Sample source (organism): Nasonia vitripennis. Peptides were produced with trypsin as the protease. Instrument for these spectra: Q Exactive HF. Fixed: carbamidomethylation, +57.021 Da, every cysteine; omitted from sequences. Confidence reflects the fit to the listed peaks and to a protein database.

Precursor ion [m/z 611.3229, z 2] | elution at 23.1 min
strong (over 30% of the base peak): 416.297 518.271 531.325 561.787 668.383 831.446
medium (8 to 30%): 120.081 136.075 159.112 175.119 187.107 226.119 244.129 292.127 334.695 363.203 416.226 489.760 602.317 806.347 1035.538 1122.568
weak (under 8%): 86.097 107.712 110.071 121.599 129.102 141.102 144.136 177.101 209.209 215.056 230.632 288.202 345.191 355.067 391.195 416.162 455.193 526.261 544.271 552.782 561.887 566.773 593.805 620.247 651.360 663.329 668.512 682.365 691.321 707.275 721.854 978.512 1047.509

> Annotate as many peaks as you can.
175.119 -> y(1)+ +R; 288.202 -> y(2)+ +L; 416.297 -> y(3)+ +K; 531.325 -> y(4)+ +D; 668.383 -> y(5)+ +H; 334.695 -> y(5)++; 831.446 -> y(6)+ +Y; 416.226 -> y(6)++; 978.512 -> y(7)+ +F; 489.760 -> y(7)++; 1035.538 -> y(8)+ +G; 518.271 -> y(8)++; 1122.568 -> y(9)+ +S; 561.787 -> y(9)++; 187.107 -> b(2)+ +VS; 244.129 -> b(3)+ +G; 391.195 -> b(4)+ +F; 691.321 -> b(6)+ +YH; 806.347 -> b(7)+ +D; 651.360 -> y(5)-NH3+; 552.782 -> y(9)-H2O++; 226.119 -> b(3)-H2O+; 159.112 -> a(2)+; 363.203 -> a(4)+; 602.317 -> precursor-H2O++; 292.127 -> int. SGF; 455.193 -> int. SGFY; 86.097 -> imm L/I; 110.071 -> imm H; 120.081 -> imm F; 136.075 -> imm Y

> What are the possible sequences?
VSGFYHDKLR
Confidence: confident

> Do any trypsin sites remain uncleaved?
1 left uncut: after K8.

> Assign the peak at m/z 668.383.
At m/z 668.383: y(5)+, corresponding to the last 5 residues (HDKLR), charge 1+.

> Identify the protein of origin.
Apolipophorins (100120378, A0A7M7G5E8), residues 2928 to 2937.

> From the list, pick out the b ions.
b2, b3, b4, b6 and b7.